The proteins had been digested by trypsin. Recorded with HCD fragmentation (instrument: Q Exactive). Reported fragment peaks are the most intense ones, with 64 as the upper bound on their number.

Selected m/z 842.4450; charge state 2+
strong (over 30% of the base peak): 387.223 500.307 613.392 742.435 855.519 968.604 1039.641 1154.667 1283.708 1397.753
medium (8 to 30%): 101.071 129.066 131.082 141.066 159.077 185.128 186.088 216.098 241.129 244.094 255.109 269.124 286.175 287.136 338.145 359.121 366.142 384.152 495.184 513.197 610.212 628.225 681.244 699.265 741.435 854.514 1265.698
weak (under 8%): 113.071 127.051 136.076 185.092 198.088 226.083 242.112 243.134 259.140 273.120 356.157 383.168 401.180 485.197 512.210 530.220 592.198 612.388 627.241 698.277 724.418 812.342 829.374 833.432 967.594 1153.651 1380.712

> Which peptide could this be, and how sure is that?
#1 GAGTNEDALIEILTTR(+10) (99%)

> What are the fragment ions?
185.128 is y1, 286.175 is y2, 387.223 is y3, 500.307 is y4, 613.392 is y5, 742.435 is y6, 855.519 is y7, 968.604 is y8, 1039.641 is y9, 1154.667 is y10, 1283.708 is y11, 1397.753 is y12, 129.066 is b2, 186.088 is b3, 287.136 is b4, 401.180 is b5, 530.220 is b6, 829.374 is b9, 724.418 is y6-H2O, 1265.698 is y11-H2O, 269.124 is b4-H2O, 383.168 is b5-H2O, 384.152 is b5-NH3, 512.210 is b6-H2O, 513.197 is b6-NH3, 627.241 is b7-H2O, 628.225 is b7-NH3, 698.277 is b8-H2O, 699.265 is b8-NH3, 812.342 is b9-NH3, 1380.712 is b14-H2O, 101.071 is a2, 259.140 is a4, 833.432 is parent-H2O 2+, 131.082 is GT-CO internal, 141.066 is GT-H2O internal, 159.077 is GT internal, 198.088 is TN-H2O internal, 216.098 is TN internal, 226.083 is NE-H2O internal, 243.134 is IE internal, 244.094 is NE internal, 255.109 is GTN-H2O internal, 273.120 is GTN internal, 359.121 is NED internal

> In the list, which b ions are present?
b2, b3, b4, b5, b6 and b9.